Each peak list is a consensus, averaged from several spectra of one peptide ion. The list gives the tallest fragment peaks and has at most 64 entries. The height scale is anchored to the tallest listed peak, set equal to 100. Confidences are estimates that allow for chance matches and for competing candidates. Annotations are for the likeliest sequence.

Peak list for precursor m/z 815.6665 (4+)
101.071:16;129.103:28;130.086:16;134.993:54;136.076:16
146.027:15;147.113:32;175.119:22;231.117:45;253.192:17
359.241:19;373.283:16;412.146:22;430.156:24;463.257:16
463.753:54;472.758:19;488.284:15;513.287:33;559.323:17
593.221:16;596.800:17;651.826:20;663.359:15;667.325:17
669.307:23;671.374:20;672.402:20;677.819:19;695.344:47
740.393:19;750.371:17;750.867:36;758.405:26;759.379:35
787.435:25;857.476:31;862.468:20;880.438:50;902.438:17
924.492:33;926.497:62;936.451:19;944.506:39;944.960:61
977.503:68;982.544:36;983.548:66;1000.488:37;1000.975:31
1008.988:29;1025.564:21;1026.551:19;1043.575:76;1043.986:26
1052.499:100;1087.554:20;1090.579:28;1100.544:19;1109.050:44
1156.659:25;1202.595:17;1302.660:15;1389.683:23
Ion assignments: 175.119 [y1]; 359.241 [y3]; 488.284 [y4]; 559.323 [y5]; 672.402 [y6]; 787.435 [y7]; 924.492 [y8]; 1087.554 [y9]; 1302.660 [y11]; 651.826 [y11^2+]; 1389.683 [y12]; 695.344 [y12^2+]; 759.379 [y13^2+]; 880.438 [y15^2+]; 944.960 [y16^2+]; 1008.988 [y17^2+]; 1052.499 [y18^2+]; 1109.050 [y19^2+]; 671.374 [b7]; 758.405 [b8]; 857.476 [b9]; 944.506 [b10]; 472.758 [b10^2+]; 1043.575 [b11]; 1156.659 [b12]; 750.371 [y13-18^2+]; 750.867 [y13-17^2+]; 936.451 [y16-17^2+]; 1043.986 [y18-17^2+]; 740.393 [b8-18]; 926.497 [b10-18]; 463.753 [b10-18^2+]; 1025.564 [b11-18]; 1026.551 [b11-17]; 513.287 [b11-18^2+]; 101.071 [imm(Q)]; 136.076 [imm(Y)]
First choice: KLTN[Deamidated]AAASVSVISQEELQSSQYHDLAEALR (almost certain)
Modifications: deamidation on N4; Calculated mass: 3258.6368 Da; Explained intensity: 61%; Bond coverage: 20 of 29; Stretches of unproven order: K1-A7, E16-L17, S20-Q21, A28-L29

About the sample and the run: In terms of species, the sample is from Escherichia coli. The technique used to fragment the peptides was HCD.